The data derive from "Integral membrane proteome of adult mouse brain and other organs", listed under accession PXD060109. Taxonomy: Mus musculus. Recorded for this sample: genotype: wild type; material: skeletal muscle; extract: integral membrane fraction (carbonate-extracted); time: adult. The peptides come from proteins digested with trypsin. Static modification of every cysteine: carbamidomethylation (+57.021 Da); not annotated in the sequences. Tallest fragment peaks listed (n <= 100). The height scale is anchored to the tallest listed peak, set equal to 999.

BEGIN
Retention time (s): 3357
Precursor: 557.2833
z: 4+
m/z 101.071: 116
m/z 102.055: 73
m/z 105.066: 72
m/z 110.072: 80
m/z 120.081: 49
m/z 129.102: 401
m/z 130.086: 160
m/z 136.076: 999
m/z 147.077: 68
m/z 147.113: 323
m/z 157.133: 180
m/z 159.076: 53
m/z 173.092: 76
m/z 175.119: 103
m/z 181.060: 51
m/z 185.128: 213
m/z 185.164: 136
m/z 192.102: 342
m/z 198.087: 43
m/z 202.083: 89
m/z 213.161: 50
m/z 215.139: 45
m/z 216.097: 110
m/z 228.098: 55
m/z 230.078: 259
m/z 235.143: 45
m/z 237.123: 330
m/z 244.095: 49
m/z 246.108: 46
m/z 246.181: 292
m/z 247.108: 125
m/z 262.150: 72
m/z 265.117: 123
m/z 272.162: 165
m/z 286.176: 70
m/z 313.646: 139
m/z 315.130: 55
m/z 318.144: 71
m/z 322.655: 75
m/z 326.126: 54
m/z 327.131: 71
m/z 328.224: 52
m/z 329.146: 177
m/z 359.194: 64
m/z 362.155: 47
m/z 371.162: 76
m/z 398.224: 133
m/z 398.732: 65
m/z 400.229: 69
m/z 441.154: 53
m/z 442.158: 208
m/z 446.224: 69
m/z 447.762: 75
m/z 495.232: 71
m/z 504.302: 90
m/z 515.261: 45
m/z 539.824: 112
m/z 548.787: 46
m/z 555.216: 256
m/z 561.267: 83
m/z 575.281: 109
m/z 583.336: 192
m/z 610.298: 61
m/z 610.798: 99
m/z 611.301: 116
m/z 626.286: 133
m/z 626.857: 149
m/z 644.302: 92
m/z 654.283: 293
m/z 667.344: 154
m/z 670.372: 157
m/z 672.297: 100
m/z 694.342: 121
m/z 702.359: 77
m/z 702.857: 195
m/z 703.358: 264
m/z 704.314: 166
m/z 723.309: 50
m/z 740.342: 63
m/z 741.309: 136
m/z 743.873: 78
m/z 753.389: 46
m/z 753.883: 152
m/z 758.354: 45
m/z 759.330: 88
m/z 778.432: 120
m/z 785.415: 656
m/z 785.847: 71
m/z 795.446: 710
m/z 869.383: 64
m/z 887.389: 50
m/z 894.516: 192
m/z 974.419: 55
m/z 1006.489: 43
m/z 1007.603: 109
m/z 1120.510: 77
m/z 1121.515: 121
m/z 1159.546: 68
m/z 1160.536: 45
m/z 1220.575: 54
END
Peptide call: EDDRGVSQSSSALVPRPSPNK
Match confidence: 0.99
Mass error: +0.2 ppm; Cleavages seen: 10 of 20; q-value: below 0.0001; From protein: Junctophilin-1 (Jph1, Q9ET80); Location: 567-587; Precursor neutral mass: 2225.104 Da; Order taken from the database: E1-V6, P15-N20
Peak identities:
mz,ion
147.113,y1
795.446,y7
398.224,y7²⁺
894.516,y8
447.762,y8²⁺
1007.603,y9
504.302,y9²⁺
539.824,y10²⁺
583.336,y11²⁺
626.857,y12²⁺
670.372,y13²⁺
672.297,b6
759.330,b7
887.389,b8
974.419,b9
129.102,y1-H2O
130.086,y1-NH3
555.216,b5-H2O
654.283,b6-H2O
741.309,b7-H2O
371.162,b7-H2O²⁺
869.383,b8-H2O
102.055,a1
644.302,a6
228.098,internal-SSA-H2O
246.108,internal-SSA
272.162,internal-SAL
359.194,internal-SSAL
400.229,internal-RGVS
101.071,imm Q